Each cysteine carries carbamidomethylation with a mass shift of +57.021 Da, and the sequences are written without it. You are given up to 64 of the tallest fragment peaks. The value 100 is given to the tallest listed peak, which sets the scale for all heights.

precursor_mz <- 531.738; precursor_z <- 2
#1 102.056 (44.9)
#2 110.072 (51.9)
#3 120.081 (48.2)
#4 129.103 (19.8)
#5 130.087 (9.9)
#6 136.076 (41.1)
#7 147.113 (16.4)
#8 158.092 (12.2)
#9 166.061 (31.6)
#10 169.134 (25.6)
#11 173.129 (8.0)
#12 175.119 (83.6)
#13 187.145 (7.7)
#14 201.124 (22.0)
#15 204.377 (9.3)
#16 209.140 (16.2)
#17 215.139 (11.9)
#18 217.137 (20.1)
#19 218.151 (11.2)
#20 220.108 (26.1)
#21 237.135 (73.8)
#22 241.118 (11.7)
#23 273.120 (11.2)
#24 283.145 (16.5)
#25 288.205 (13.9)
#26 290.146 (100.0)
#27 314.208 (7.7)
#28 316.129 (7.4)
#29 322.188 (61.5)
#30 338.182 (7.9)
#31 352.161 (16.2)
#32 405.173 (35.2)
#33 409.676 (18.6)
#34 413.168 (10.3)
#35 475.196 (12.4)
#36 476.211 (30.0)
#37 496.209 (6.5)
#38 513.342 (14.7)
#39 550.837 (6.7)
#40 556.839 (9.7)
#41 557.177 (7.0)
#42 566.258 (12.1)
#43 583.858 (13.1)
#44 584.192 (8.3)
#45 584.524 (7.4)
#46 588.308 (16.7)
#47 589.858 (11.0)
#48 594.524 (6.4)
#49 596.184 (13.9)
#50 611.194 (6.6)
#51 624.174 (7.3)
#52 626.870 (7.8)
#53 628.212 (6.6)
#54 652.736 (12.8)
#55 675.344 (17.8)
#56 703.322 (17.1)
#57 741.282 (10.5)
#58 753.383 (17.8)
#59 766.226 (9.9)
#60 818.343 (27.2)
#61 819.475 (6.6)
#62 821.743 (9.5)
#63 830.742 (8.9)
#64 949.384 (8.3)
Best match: LMDHEDFR - 99%
Molecular formula: C45H67N13O15S
Theoretical neutral mass: 1061.4600 Da
Intensity explained: 35%
Cleavages seen: 6 of 7
Protein: Alpha-actinin-2 (ACTN2, P35609)
Cleavage: one end was not made by the enzyme
Stretches of unproven order: E5-D6
Explained peaks: 175.119 is y1 +R | 322.188 is y2 +F | 566.258 is y4 +ED | 703.322 is y5 +H | 352.161 is y5++ | 818.343 is y6 +D | 409.676 is y6++ | 949.384 is y7 +M | 475.196 is y7++ | 741.282 is b6 | 158.092 is y1-NH3 | 217.137 is a2 | 102.056 is immonium E | 110.072 is immonium H | 120.081 is immonium F

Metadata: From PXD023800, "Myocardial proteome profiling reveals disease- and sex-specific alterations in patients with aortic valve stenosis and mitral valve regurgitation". The biological source of the sample is Homo sapiens. Conditions of this sample: run type: pooled QC; method: Q Exactive HF-X, label-free data-dependent acquisition, unfractionated. Peptides were produced with trypsin as the protease. Precursor fragmentation: HCD.